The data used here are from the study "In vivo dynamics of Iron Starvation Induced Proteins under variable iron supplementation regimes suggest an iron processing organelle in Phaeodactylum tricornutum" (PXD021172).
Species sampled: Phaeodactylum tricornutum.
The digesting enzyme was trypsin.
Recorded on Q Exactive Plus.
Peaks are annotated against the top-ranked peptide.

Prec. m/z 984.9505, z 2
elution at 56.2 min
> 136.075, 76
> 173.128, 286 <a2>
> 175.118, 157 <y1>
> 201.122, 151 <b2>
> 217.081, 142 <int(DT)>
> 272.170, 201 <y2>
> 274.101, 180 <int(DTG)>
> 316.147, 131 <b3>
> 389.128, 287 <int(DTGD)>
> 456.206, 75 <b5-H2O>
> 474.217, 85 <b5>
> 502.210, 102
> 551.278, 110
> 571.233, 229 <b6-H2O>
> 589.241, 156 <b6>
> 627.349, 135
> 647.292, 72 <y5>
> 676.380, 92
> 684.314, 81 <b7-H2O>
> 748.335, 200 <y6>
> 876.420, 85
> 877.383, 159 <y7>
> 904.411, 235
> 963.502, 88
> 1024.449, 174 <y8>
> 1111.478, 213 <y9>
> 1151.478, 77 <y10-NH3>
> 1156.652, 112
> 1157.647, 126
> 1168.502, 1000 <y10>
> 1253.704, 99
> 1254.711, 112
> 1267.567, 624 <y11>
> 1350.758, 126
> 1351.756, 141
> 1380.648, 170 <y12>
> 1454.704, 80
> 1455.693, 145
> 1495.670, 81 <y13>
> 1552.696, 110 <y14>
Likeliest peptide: SIDTGDIVGSFETC[Carbamidomethyl]NTPR
Confidence in the match: 99%
Molecular formula: C81H129N23O32S
Calculated mass: 1967.8895 Da
Error: -1.5 ppm
Intensity explained: 73%
Bonds covered: 14 of 17
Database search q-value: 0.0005
Source protein: Iron starvation induced protein (ISIP1, B7GA90)
Species: Phaeodactylum tricornutum
Specificity: one end was not made by the enzyme
Order taken from the database: S1-I2, C14-T16